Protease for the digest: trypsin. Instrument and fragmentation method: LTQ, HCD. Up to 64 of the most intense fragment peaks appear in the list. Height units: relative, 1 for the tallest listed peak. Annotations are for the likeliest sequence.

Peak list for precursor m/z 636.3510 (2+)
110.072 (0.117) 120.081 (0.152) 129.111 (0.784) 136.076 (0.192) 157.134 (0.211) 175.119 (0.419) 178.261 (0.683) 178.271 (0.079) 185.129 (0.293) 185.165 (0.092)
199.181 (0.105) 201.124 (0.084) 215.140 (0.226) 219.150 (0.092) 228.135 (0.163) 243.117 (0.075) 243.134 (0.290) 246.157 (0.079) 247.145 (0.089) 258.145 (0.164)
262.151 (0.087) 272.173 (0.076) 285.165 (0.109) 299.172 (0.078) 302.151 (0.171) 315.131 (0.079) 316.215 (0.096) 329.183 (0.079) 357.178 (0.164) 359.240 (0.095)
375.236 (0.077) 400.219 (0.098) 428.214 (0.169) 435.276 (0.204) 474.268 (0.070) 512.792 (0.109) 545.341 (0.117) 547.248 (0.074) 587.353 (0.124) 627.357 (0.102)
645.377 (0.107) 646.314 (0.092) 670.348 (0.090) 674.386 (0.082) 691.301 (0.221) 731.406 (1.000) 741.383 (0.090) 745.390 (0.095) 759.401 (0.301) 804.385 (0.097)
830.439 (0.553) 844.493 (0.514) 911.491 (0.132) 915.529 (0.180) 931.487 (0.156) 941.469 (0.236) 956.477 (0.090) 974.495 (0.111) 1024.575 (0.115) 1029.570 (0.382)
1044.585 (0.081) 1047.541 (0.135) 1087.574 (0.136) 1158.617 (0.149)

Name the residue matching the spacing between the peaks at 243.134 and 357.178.
gap=114.044; residue=asparagine (N); residue mass=114.043

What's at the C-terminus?
Arginine, symbol R.

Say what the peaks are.
175.119: y1, 215.140: a2, 243.134: b2, 262.151: y2, 299.172: internal NAL, 315.131: internal ENA, 329.183: a3, 357.178: b3, 375.236: y3, 400.219: a4, 428.214: b4, 545.341: y5, 674.386: y6, 731.406: y7, 844.493: y8, 915.529: y9, 1029.570: y10, 1158.617: y11

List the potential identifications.
IENALGEAVLSR, probability 0.99

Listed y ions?
y1, y2, y3, y5, y6, y7, y8, y9, y10 and y11.